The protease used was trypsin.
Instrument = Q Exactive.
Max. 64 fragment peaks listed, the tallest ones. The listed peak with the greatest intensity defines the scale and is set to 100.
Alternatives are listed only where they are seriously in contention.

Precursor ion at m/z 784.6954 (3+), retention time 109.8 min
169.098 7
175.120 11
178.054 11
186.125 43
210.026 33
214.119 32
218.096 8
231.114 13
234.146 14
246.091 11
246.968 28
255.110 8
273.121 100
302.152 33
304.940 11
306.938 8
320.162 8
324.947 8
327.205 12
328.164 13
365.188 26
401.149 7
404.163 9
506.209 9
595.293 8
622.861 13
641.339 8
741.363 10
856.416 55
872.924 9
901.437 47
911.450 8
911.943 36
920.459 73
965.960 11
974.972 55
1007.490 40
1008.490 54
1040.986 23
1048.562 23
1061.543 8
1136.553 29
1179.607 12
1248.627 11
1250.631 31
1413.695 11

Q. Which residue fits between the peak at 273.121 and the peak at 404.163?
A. Difference 131.042, in line with methionine (M) (residue mass 131.040).

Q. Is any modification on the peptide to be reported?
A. No, there is none to report.

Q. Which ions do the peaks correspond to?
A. 234.15 (y2 +SK), 365.19 (y3 +M), 595.29 (y5 +MV), 920.46 (y8 +PDI), 1048.56 (y9 +K), 1179.61 (y10 +M), 1250.63 (y11 +A), 1413.70 (y12 +Y), 872.92 (y15++ +TET), 901.44 (y16++ +G), 974.97 (y17++ +F), 273.12 (b3 +TGN), 404.16 (b4 +M), 965.96 (y17-H2O++), 255.11 (b3-H2O), 218.10 (internal NM-CO), 246.09 (internal NM)

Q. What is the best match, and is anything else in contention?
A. TGNMFGTETYAMKPDIMVMSK (99%)

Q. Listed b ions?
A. b3 and b4.

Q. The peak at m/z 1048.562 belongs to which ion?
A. m/z: 1048.562 | Ion: y9 | Description: the last 9 residues (KPDIMVMSK), charge 1+

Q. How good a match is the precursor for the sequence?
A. The m/z should be 784.6963 in theory, so the error is -1.1 ppm.